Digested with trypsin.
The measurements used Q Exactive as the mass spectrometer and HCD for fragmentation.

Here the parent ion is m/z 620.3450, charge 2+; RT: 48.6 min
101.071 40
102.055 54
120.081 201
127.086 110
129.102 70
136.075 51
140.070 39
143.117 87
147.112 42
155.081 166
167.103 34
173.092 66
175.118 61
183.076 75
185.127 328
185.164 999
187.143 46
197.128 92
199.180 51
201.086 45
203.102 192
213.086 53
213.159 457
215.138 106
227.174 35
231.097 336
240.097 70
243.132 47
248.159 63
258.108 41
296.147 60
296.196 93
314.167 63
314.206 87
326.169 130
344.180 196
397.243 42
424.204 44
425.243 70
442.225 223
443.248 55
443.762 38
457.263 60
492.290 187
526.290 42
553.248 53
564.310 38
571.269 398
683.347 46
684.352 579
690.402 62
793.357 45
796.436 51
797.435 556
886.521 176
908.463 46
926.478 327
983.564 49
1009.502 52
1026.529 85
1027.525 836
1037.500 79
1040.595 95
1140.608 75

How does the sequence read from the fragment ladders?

The precursor, m/z 620.3450 with charge state 2+, has neutral mass 1238.675 Da.

y ladder, starting at 19.018 for water plus a proton, read from the C-terminus:
y1 185.127: +166.109 = R(+10.01)
y2 314.167: +129.040 = E
y3 442.225: +128.058 = Q
y4 571.269: +129.044 = E
y5 684.352: +113.083 = L/I
y6 797.435: +113.083 = L/I
y7 926.478: +129.043 = E
y8 1027.525: +101.047 = T
y9 1140.608: +113.083 = L/I
MH+ exceeds the last y ion by 99.07, corresponding to V

Reading from the N-terminal end, the b series starts at a proton (1.007):
b2 213.159: +212.152 = a gap (could be L/I + V, in either order)
b3 314.206: +101.047 = T
b4 443.248: +129.042 = E

The peptide in the match is VLTELLEQER(+10.01), at 1238.675 Da by calculation. Caveat: nothing in these steps tells L from I.

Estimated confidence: 0.99
Fragment annotation:
ion	m/z
y(1)	185.13
y(2)	314.17
y(3)	442.23
y(4)	571.27
y(5)	684.35
y(6)	797.44
y(7)	926.48
y(8)	1027.53
y(9)	1140.61
b(2)	213.16
b(3)	314.21
b(4)	443.25
y(7)-H2O	908.46
b(3)-H2O	296.20
a(2)	185.16
internal-LT-CO	187.14
internal-LT-H2O	197.13
internal-LL-CO	199.18
internal-TE-CO	203.10
internal-TE-H2O	213.09
internal-LT	215.14
internal-LL	227.17
internal-TE	231.10
internal-EQ-H2O	240.10
internal-EL	243.13
internal-EQ	258.11
internal-LTE-H2O	326.17
internal-LTE	344.18
internal-LTEL	457.26
immonium Q	101.07
immonium E	102.06